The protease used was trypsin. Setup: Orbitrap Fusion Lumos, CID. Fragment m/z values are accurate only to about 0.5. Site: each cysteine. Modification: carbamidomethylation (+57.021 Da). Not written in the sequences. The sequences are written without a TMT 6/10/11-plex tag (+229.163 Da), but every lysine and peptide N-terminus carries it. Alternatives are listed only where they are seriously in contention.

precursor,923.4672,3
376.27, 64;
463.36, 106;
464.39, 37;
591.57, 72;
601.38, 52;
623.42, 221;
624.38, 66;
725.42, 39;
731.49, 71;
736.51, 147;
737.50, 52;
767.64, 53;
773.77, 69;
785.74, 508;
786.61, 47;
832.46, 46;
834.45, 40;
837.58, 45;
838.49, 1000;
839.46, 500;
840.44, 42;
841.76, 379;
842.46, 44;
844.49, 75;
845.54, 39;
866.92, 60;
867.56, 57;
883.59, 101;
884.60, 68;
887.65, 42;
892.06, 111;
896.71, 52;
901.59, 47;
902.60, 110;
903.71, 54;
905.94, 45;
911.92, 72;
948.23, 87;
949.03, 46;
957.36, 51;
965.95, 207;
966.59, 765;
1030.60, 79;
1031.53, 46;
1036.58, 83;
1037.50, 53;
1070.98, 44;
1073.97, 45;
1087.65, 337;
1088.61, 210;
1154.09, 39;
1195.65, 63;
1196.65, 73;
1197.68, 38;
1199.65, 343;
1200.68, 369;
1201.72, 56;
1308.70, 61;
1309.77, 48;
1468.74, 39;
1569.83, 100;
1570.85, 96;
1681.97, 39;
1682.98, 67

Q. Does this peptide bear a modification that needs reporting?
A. Yes, it is modified: oxidation on M16.

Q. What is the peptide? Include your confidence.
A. AYCTIPTYPSGQIGFM[Oxidation]LCSK (very strong)

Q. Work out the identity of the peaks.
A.
376.27,y1
463.36,y2
623.42,y3
736.51,y4
883.59,y5
1030.60,y6
1087.65,y7
1200.68,y8
1569.83,y12
785.74,y12^2+
866.92,y13^2+
965.95,y15^2+
624.38,b3
725.42,b4
838.49,b5
1036.58,b7
1199.65,b8
1681.97,b13
841.76,b13^2+
832.46,b13-18^2+
737.50,y4 M+1
839.46,b5 M+1
884.60,y5 M+1
1031.53,y6 M+1
1037.50,b7 M+1
1088.61,y7 M+1
1201.72,y8 M+1
1570.85,y12 M+1

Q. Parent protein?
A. Spermidine synthase (SRM, P19623), residues 234 to 253.

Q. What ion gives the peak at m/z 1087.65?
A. That peak, m/z 1087.65, is y7: the last 7 residues (GFMLCSK), charge 1+.

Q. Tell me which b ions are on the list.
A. b3, b4, b5, b7, b8 and b13.

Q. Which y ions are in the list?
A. y1, y2, y3, y4, y5, y6, y7, y8, y12, y13 and y15.